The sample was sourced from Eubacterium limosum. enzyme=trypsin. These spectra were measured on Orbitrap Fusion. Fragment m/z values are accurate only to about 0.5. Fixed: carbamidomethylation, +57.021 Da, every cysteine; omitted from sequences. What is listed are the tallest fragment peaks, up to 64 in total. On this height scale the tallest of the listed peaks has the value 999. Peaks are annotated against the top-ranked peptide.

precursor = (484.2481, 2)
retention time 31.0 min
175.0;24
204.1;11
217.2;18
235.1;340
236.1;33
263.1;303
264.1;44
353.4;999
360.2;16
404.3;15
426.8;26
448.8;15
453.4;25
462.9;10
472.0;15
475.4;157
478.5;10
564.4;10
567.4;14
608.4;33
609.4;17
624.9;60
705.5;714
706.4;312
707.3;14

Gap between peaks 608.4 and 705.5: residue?
Gap 97.1: proline (P), residue mass 97.1.

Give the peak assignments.
235.1 [a2+], 263.1 [b2+], 353.4 [y7++], 426.8 [y8++], 475.4 [p-H2O++], 608.4 [y6+], 609.4 [y6+ iso1], 705.5 [y7+], 706.4 [y7+ iso1]

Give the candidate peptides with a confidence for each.
DFPGFSIGK - confident, 99%